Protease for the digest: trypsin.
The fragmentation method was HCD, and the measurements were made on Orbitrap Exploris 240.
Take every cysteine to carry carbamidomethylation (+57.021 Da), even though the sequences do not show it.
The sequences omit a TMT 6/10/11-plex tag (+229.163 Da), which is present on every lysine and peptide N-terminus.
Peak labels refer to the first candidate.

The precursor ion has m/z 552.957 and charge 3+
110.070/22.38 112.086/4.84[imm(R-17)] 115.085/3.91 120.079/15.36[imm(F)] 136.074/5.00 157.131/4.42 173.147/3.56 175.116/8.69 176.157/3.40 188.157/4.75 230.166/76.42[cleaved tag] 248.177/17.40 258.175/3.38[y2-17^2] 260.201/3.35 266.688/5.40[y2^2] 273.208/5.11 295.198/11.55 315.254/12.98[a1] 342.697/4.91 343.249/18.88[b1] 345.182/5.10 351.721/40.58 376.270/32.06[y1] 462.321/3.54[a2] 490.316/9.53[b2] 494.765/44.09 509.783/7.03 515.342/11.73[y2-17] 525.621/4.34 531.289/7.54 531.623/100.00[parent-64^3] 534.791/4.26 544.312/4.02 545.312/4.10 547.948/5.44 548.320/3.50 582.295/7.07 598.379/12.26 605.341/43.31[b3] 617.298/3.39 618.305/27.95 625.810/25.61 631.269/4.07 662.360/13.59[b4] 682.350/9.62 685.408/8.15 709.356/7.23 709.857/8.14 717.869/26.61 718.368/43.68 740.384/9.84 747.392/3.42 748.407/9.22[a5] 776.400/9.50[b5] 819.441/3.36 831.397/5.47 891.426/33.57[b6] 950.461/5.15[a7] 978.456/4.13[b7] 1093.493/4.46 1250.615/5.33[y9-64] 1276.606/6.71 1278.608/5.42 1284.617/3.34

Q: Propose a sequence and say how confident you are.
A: IFDGNDSM(+15.99)RK - high

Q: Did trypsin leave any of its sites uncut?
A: 1, namely after R9.

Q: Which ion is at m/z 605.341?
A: The ion b3 gives the peak at m/z 605.341; it corresponds to the first 3 residues (IFD), charge 1+.

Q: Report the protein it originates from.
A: Diacylglycerol kinase theta (Dgkq, Q6P5E8), residues 298 to 307.